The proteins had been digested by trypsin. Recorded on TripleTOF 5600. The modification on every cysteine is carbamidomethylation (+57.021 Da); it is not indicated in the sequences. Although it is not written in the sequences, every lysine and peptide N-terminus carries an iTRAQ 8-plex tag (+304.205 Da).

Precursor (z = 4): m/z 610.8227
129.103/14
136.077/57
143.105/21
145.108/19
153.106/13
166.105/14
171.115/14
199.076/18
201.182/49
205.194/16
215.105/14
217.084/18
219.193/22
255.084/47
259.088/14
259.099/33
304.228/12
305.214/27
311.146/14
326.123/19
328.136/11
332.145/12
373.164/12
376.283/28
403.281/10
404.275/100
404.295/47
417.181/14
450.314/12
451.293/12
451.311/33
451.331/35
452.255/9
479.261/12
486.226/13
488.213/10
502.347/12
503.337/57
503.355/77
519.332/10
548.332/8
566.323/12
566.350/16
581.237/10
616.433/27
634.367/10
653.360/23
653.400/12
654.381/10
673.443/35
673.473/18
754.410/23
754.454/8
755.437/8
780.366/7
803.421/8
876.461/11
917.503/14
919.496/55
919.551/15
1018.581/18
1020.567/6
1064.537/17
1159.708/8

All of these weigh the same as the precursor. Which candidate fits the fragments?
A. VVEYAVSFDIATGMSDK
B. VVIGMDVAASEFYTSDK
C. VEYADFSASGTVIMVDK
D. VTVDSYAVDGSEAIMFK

B fits best. Matching the b and y ions to the spectrum gives 4 for A, 10 for B, 3 for C and 2 for D.

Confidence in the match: high, 99%
Fragment ions:
m/z 136.077: Imm-Y
m/z 376.283: a1
m/z 404.275: b1
m/z 451.311: y1
m/z 503.355: b2
m/z 548.332: y2-H2O
m/z 566.350: y2
m/z 616.433: b3
m/z 653.360: y3
m/z 673.443: b4
m/z 754.410: y4
m/z 917.503: y5
m/z 919.496: b6
m/z 1018.581: b7
m/z 1064.537: y6